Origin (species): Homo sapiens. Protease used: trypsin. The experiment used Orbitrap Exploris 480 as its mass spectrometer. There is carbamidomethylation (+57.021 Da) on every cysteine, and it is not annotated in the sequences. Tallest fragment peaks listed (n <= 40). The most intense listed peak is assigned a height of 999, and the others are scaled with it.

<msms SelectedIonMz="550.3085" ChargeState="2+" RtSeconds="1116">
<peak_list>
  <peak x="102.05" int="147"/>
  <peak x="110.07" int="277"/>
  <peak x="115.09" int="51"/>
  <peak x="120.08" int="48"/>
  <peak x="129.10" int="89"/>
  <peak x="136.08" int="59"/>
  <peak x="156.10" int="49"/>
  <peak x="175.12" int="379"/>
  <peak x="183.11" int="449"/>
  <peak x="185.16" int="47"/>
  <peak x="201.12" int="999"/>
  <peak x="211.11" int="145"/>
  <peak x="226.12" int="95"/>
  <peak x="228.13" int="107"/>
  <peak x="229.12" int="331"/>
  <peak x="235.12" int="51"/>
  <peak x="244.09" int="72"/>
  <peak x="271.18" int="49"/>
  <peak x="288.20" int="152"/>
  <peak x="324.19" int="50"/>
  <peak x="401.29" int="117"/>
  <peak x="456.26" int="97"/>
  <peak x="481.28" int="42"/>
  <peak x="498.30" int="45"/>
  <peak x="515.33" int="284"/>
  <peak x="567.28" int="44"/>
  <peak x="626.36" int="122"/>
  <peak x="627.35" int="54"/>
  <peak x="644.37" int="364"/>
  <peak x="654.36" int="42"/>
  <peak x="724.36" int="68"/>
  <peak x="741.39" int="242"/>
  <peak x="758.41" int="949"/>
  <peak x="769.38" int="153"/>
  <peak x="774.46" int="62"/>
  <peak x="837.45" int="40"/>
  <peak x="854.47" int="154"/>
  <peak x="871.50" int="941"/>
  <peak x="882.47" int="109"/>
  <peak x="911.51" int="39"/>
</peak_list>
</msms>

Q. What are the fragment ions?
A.
* 175.12 = y(1) +R
* 288.20 = y(2) +L
* 401.29 = y(3) +L
* 515.33 = y(4) +N
* 644.37 = y(5) +E
* 758.41 = y(6) +N
* 871.50 = y(7) +L
* 229.12 = b(2) +EV
* 271.18 = y(2)-NH3
* 498.30 = y(4)-NH3
* 626.36 = y(5)-H2O
* 741.39 = y(6)-NH3
* 854.47 = y(7)-NH3
* 211.11 = b(2)-H2O
* 324.19 = b(3)-H2O
* 567.28 = b(5)-H2O
* 102.05 = a(1)
* 201.12 = a(2)
* 228.13 = int(LN)
* 244.09 = int(NE)

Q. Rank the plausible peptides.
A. {"EVLNENLLR": "almost certain"}

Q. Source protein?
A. Alpha-S1-casein (CSN1S1, P02662, Bos taurus), residues 29 to 37.

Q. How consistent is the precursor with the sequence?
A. theoretical_mz=550.3089; error=-0.8 ppm.

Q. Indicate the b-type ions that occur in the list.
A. b2.

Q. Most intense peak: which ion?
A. m/z 201.12 corresponds to a(2), i.e. the first 2 residues (EV), charge 1+, minus CO.